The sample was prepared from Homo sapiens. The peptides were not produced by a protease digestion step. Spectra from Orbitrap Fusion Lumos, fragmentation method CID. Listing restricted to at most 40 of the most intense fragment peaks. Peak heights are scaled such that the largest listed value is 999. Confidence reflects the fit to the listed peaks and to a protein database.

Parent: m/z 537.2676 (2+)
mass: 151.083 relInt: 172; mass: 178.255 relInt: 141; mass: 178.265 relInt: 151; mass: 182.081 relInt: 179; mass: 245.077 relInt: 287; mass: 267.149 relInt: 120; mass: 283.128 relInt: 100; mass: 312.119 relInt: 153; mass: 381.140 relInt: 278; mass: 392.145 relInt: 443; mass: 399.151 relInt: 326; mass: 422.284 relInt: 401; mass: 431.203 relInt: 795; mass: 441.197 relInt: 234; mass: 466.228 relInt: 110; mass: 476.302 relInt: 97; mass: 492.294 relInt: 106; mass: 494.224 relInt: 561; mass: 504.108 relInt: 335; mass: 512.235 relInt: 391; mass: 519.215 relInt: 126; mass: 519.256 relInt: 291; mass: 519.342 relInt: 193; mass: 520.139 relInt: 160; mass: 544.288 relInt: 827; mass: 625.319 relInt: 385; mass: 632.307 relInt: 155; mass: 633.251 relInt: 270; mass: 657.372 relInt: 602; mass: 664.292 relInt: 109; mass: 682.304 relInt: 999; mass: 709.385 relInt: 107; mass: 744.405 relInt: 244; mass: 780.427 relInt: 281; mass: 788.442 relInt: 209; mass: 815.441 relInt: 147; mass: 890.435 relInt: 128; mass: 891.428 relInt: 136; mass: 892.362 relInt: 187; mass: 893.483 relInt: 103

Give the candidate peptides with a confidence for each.
EEASLLHQF
Certainty: secure, 99%

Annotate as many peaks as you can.
b3-H2O at 312.12, b4-H2O at 399.15, y3 at 431.20, internal LLHQ at 492.29, b5-H2O at 512.24, y4 at 544.29, b6-H2O at 625.32, y5 at 657.37, y6 at 744.41, y7 at 815.44, b8-H2O at 890.44, b8-NH3 at 891.43

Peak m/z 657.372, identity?
m/z 657.372, ion y5, the last 5 residues (LLHQF), charge 1+.

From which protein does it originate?
Spectrin beta chain, non-erythrocytic 1 (SPTBN1, Q01082), residues 741 to 749.

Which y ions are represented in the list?
y3, y4, y5, y6 and y7.

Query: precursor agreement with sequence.
The calculated m/z comes out at 537.2667, for an error of +1.6 ppm.